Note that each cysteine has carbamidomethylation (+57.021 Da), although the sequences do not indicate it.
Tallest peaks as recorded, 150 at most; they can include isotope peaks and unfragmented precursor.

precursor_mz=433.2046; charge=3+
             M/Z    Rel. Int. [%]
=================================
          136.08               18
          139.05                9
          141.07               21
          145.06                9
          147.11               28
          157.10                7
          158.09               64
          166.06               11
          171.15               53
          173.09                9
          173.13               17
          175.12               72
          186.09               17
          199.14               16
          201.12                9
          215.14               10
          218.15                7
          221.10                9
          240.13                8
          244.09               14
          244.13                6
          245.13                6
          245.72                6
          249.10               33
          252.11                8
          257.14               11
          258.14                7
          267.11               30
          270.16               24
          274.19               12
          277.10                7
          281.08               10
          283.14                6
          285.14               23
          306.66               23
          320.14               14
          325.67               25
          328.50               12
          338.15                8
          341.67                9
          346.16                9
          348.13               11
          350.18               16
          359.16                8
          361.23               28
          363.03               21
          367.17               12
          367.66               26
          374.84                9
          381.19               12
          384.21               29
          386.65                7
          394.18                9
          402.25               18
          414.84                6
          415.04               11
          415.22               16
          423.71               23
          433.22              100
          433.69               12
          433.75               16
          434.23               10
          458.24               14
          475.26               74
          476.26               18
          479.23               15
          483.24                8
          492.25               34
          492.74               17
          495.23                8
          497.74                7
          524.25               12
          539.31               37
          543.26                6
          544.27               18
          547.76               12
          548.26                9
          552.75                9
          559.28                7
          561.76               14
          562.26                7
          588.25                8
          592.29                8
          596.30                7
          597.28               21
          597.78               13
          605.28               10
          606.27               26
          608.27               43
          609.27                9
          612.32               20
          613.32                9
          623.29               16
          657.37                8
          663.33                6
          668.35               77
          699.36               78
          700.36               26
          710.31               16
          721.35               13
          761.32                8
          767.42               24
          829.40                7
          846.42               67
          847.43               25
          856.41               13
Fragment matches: 158.09: a2; 175.12: y1; 186.09: b2; 274.19: y2; 306.66: y5++; 320.14: internal AEH-H2O; 328.50: y8+++; 338.15: internal AEH; 341.67: y6-NH3++; 350.18: y6++; 361.23: y3; 423.71: y7++; 458.24: y4-NH3; 475.26: y4; 476.26: y4 13C; 483.24: y8-H2O++; 492.25: y8++; 492.74: y8++ 13C; 547.76: y9-H2O++; 592.29: y10++; 612.32: y5; 613.32: y5 13C; 699.36: y6; 700.36: y6 13C; 829.40: y7-NH3; 846.42: y7; 847.43: y7 13C
Leading candidate: NAEHFSHNSVR
ID confidence: 0.99
Modified residues: none; Share of listed intensity explained: 36%; Bonds covered: 10 of 10; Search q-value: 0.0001; Protein's organism: Bombyx mori; Order not shown by the fragments: none

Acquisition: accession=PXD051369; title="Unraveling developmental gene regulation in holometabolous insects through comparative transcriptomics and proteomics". Organism of origin: Bombyx mori. Proteins were proteolysed with trypsin. Fragmentation was carried out by HCD, with Orbitrap Exploris 480 as the instrument.